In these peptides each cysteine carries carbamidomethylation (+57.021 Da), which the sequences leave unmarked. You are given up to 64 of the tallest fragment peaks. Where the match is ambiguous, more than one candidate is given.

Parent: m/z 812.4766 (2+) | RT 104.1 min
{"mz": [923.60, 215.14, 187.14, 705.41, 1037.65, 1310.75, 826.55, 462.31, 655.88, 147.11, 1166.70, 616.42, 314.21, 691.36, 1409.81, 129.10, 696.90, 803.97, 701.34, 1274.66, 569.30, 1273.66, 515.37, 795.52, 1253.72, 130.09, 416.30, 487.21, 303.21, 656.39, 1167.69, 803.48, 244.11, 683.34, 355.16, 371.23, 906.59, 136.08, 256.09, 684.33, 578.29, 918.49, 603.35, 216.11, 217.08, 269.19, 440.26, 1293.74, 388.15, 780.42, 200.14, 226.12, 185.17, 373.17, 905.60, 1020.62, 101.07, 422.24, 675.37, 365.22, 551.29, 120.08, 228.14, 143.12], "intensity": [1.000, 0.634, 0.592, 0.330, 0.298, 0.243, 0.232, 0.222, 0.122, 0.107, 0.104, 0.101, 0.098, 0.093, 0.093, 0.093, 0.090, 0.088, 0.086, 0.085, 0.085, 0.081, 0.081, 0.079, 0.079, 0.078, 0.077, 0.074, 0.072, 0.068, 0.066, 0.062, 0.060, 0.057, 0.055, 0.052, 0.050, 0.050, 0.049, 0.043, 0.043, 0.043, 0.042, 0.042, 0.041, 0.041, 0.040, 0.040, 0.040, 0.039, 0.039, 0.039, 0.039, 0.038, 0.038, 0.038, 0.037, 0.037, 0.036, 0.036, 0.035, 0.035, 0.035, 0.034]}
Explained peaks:
147.11,y1 +K
303.21,y2 +R
416.30,y3 +I
515.37,y4 +V
616.42,y5 +T
826.55,y7 +PL
923.60,y8 +P
462.31,y8++
1037.65,y9 +N
1166.70,y10 +E
1253.72,y11 +S
1310.75,y12 +G
655.88,y12++
1409.81,y13 +V
705.41,y13++
215.14,b2 +TL
314.21,b3 +V
371.23,b4 +G
701.34,b7 +SEN
129.10,y1-H2O
130.09,y1-NH3
905.60,y8-H2O
1020.62,y9-NH3
696.90,y13-NH3++
440.26,b5-H2O
569.30,b6-H2O
683.34,b7-H2O
187.14,a2
803.48,p-H2O++
803.97,p-NH3++
217.08,int SE
373.17,int VGSE
388.15,int GSEN
422.24,int NPPL
Best candidate: TLVGSENPPLTVIRK (near certain)
Calculated mass: 1622.9356 Da
Matched intensity: 78%
Bond coverage: 12 of 14
Protein: Ras GTPase-activating-like protein IQGAP2 (IQGAP2, Q13576)
Species: Homo sapiens
Measured neutral mass: 1622.939 Da
Order not shown by the fragments: T1-L2, P9-L10

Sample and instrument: The biological material was derived from Homo sapiens. Sample conditions: method: Q Exactive, LC-MS/MS. Proteins were digested with trypsin. The technique used to fragment the peptides was HCD.